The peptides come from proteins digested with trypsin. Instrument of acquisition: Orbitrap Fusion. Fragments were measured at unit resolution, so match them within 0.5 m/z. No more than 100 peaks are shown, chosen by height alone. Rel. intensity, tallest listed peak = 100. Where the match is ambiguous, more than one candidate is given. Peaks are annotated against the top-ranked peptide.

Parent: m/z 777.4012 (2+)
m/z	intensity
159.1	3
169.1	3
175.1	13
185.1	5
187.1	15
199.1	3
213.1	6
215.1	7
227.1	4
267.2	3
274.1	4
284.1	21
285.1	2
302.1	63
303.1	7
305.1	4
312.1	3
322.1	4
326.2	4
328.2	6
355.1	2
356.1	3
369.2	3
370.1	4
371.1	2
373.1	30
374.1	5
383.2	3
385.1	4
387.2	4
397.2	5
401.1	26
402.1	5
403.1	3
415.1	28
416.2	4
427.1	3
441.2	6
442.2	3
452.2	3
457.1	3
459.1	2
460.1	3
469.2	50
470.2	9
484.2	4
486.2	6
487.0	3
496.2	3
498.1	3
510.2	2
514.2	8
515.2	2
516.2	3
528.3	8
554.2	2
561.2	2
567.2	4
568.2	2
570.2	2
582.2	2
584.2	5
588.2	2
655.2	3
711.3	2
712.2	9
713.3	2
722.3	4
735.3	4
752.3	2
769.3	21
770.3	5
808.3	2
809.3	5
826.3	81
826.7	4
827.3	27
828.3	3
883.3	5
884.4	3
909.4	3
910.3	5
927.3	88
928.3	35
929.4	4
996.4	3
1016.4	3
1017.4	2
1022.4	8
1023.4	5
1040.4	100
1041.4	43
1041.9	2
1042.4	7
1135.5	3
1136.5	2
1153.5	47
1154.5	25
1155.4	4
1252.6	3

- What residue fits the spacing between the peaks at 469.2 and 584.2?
  Gap 115.0: aspartate (D), residue mass 115.0.

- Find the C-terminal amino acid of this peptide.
  Arginine (R)

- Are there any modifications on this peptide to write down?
  Modifications to report: none.

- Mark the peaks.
  159.1 (a2), 169.1 (b2-H2O), 175.1 (y1), 187.1 (b2), 274.1 (a3), 284.1 (b3-H2O), 302.1 (b3), 305.1 (y2-NH3), 322.1 (y2), 373.1 (a4), 383.2 (b4-H2O), 401.1 (b4), 402.1 (b4 isotope), 452.2 (y3-NH3), 469.2 (y3), 470.2 (y3 isotope), 486.2 (a5), 496.2 (b5-H2O), 514.2 (b5), 515.2 (b5 isotope), 567.2 (y4-NH3), 584.2 (y4), 655.2 (y5), 712.2 (y6), 713.3 (y6 isotope), 752.3 (y7-NH3), 769.3 (y7), 770.3 (y7 isotope), 808.3 (y8-H2O), 809.3 (y8-NH3), 826.3 (y8), 909.4 (y9-H2O), 927.3 (y9), 928.3 (y9 isotope), 1022.4 (y10-H2O), 1040.4 (y10), 1041.4 (y10 isotope), 1135.5 (y11-H2O), 1153.5 (y11), 1154.5 (y11 isotope), 1252.6 (y12)

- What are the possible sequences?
  VSDVILTGGGADFFR
Assignment confidence: almost certain, 99%

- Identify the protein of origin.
  Uncharacterized protein (Tery_4593, Q10W05), residues 310 to 324.